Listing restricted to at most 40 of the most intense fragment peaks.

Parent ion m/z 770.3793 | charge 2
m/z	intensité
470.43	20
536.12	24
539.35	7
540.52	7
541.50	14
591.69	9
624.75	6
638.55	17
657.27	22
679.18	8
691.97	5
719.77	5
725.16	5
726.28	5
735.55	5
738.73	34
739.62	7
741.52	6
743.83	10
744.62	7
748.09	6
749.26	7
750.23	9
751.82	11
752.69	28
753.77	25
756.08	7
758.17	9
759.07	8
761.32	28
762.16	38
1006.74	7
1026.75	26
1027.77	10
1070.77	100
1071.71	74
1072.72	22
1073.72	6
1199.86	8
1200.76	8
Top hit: INLEPGQLM(ox)EHDK
Match confidence: 0.90
Other possibilities: n/a
Elemental formula: C65H106N18O23S | Explained intensity: 45% | Cleavages seen: 5 of 12 | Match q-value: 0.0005
Interpreted peaks: {"y9+": 1070.77, "y9+ M+1": 1071.71, "b7+": 752.69, "y9++": 536.12, "y11++": 657.27, "b4+": 470.43, "y10-H2O++": 591.69, "y10+": 1199.86, "b6+": 624.75, "b7-NH3+": 735.55}

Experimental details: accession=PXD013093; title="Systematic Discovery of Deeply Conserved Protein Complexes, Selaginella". The sample under study is from Selaginella moellendorffii. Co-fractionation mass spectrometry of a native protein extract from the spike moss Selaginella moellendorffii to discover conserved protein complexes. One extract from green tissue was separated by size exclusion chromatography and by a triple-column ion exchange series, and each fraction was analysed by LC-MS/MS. Sample conditions: run type: fraction series; material: green tissue; extract: native protein extract, size exclusion chromatography; fraction: SEC fraction 23. Proteolysis: trypsin. Measurements were performed with Orbitrap Fusion Lumos as the instrument. Fragments were measured at unit resolution, so match them within 0.5 m/z.